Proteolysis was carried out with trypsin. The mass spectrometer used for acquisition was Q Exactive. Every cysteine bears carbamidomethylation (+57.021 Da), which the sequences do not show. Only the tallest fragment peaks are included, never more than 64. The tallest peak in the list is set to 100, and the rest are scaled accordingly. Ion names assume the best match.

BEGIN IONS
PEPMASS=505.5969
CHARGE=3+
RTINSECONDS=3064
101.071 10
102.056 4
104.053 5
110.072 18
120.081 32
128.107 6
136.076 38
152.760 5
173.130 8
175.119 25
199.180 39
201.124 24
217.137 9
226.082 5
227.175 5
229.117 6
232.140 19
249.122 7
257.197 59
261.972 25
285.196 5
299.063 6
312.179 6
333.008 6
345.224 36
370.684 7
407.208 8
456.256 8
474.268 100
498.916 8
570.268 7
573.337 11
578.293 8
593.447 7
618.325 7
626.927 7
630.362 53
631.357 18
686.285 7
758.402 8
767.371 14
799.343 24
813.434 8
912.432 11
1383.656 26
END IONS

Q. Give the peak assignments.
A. 175.119 = y1+, 232.140 = y2+, 345.224 = y3+, 474.268 = y4+, 573.337 = y5+, 630.362 = y6+, 227.175 = b2+, 456.256 = y4-H2O+, 199.180 = a2+, 201.124 = int. VE-CO, 229.117 = int. VE, 101.071 = immonium Q, 102.056 = immonium E

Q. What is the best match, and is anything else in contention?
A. LIEEQGSGAGVEIGR
Confidence: 99%

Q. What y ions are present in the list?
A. y1, y2, y3, y4, y5 and y6.